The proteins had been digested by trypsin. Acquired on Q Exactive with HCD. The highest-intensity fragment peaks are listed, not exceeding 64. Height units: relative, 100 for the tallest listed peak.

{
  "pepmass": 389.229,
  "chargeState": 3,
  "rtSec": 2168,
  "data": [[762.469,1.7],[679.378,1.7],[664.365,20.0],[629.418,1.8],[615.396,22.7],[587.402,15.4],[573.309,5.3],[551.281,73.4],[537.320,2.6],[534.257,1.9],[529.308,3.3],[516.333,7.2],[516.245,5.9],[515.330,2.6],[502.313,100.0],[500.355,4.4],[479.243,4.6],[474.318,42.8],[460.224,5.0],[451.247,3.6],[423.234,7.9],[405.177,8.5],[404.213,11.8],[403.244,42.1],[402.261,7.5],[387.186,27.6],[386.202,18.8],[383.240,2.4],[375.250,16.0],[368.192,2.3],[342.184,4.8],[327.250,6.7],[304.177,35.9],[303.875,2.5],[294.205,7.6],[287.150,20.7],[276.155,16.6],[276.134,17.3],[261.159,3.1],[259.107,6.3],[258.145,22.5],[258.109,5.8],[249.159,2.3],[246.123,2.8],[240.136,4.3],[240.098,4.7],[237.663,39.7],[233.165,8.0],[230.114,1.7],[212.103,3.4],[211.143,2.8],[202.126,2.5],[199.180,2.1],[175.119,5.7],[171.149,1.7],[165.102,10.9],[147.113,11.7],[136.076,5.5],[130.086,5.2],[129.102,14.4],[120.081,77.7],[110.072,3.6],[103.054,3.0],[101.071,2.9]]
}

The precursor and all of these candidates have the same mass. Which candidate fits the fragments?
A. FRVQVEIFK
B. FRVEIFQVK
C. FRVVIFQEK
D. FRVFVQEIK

Answer: C
b and y ions matched to peaks: 4 for A, 5 for B, 11 for C and 4 for D.

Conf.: 0.99
Explained peaks: Q immonium (101.071) | F immonium (120.081) | y1-H2O (129.102) | y1-NH3 (130.086) | y1 (147.113) | b3++ (202.126) | internal QE-CO (230.114) | internal IF-CO (233.165) | internal QE-H2O (240.098) | internal QE (258.109) | y2-H2O (258.145) | internal IF (261.159) | internal FQ (276.134) | y2 (276.155) | b2-NH3 (287.150) | b2 (304.177) | a3 (375.250) | y3-H2O (386.202) | y3-NH3 (387.186) | b3 (403.244) | y3 (404.213) | internal FQE (405.177) | a4 (474.318) | b4 (502.313) | y4-NH3 (534.257) | y4 (551.281) | a5 (587.402) | b5 (615.396) | y5 (664.365) | b6 (762.469)